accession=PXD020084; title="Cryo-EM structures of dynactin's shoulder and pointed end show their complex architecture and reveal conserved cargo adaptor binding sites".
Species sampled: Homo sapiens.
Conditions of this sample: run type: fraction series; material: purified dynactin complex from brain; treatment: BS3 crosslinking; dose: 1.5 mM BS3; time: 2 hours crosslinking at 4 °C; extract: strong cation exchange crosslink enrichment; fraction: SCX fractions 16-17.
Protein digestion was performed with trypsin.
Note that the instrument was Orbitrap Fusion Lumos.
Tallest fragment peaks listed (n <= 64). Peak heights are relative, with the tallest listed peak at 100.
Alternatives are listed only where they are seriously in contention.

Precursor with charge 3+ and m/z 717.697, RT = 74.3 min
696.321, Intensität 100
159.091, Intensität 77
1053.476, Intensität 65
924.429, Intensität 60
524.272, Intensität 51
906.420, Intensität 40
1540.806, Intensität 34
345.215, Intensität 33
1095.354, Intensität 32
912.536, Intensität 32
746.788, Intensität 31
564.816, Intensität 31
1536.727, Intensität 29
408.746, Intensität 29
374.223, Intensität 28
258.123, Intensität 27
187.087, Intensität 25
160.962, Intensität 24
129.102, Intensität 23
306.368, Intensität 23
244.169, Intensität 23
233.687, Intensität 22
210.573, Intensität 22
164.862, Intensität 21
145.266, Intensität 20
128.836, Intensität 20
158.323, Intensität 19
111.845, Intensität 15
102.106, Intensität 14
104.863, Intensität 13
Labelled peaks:
| m/z | ion |
|---|---|
| 129.102 | y1-H2O |
| 159.091 | immonium W |
| 258.123 | int AW |
| 524.272 | y4 |
| 696.321 | y6 |
| 906.420 | y8-H2O |
| 912.536 | b9 |
| 924.429 | y8 |
| 1053.476 | y9 |
Best match: VLKPNFAAAWEEVGDTFEK
Assignment confidence: probable
Theoretical neutral mass: 2150.0684 Da
Explained intensity: 48%
Backbone bonds with an ion: 5 of 18
Protein: Coatomer subunit gamma-2 (COPG2, Q9UBF2)
Location: 764-782
Observed mass: 2150.069 Da
Order not fixed by the main ion series: V1-A9, E12-V13, G14-D15, T16-K19